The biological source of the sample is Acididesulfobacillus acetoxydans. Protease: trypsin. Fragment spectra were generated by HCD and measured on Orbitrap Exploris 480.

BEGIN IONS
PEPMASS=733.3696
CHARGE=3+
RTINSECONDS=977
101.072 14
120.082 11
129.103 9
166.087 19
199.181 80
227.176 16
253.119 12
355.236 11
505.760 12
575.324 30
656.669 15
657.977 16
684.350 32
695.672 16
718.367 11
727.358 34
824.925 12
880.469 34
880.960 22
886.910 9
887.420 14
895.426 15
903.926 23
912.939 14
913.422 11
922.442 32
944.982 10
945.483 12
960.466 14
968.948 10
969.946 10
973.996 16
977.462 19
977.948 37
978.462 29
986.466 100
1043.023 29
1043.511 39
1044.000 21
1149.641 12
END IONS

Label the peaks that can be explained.
ion	m/z
immonium Q	101.072
immonium F	120.082
y1	166.087
a2	199.181
b2	227.176
y2	253.119
b3	355.236
y17(3+)	657.977
y18(3+)	695.672
p-18(3+)	727.358
b15(2+)	880.469
y15(2+)	886.910
y16-18(2+)	913.422
y16(2+)	922.442
b16(2+)	944.982
b16(2+)+i	945.483
y17-18(2+)	977.462
y17-17(2+)	977.948
y17(2+)	986.466

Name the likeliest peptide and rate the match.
{"IIQAYEREADRTGQKEGSF": "99%"}